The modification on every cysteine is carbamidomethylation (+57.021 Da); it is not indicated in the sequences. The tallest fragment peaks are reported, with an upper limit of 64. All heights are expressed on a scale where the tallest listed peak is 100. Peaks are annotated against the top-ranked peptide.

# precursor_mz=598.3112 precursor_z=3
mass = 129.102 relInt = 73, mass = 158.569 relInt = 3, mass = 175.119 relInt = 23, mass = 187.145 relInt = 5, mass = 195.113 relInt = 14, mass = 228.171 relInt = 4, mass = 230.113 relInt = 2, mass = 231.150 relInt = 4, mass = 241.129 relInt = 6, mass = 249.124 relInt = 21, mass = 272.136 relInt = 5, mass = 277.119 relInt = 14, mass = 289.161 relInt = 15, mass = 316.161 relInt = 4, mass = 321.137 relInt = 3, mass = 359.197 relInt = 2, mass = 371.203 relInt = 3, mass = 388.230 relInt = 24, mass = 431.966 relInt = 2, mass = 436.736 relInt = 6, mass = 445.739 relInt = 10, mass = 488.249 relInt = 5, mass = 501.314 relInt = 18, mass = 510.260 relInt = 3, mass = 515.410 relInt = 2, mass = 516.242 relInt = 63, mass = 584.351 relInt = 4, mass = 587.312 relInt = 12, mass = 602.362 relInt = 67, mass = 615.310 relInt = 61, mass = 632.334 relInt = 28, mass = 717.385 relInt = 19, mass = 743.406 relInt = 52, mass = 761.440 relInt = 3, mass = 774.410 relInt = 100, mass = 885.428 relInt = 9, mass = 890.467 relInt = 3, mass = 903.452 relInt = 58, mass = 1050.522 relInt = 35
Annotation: none
Candidates, best first: unassigned

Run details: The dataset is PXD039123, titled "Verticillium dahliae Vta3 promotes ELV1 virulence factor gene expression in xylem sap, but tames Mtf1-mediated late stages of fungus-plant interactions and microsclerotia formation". The sample was obtained from Verticillium dahliae JR2. Conditions of this sample: strain: JR2; material: mycelium; medium: potato dextrose medium; time: 5 days growth; extract: GFP-Trap pull-down eluate. The protease here was trypsin. Instrument = Q Exactive HF. Multiply charged fragments may be listed at their singly charged m/z, since the data were charge-deconvoluted.